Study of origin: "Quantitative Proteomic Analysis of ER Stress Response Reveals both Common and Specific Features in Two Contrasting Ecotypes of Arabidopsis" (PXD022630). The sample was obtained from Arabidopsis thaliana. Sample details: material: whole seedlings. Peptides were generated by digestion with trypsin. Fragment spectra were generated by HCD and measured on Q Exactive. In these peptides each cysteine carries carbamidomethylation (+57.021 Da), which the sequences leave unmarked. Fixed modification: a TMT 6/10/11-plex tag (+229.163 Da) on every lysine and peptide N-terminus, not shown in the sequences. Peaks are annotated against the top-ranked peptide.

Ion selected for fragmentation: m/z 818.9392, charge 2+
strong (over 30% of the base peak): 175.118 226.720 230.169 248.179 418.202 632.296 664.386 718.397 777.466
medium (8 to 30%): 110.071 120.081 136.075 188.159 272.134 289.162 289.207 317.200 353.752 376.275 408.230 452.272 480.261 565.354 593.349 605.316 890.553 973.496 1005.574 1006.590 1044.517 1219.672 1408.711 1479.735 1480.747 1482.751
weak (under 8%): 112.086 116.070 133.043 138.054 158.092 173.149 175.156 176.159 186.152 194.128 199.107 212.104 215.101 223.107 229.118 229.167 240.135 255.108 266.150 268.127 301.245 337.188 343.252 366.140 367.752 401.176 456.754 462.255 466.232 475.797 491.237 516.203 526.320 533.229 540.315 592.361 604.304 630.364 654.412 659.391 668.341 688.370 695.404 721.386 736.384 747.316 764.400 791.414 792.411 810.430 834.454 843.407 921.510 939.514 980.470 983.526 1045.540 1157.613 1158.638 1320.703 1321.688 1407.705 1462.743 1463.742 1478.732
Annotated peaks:
175.118,y1
289.162,y2
418.202,y3
533.229,y4
632.296,y5
747.316,y6
973.496,y8
1044.517,y9
1157.613,y10
317.200,b1
480.261,b2
593.349,b3
664.386,b4
777.466,b5
890.553,b6
1005.574,b7
1219.672,b9
1462.743,b11
158.092,y1-NH3
272.134,y2-NH3
401.176,y3-NH3
516.203,y4-NH3
462.255,b2-H2O
289.207,a1
452.272,a2
565.354,a3
810.430,precursor-NH3^2+
215.101,internal DV
229.118,internal ID
112.086,immonium R-NH3
136.075,immonium Y
230.169,intact tag
1006.590,b7 isotope
1463.742,b11 isotope
Assignment: SYLALIDVDENR
Confidence: 99%
Chemical formula: C69[13C]4H118N17[15N]O24; Precursor neutral mass: 1635.864 Da; Order not shown by the fragments: none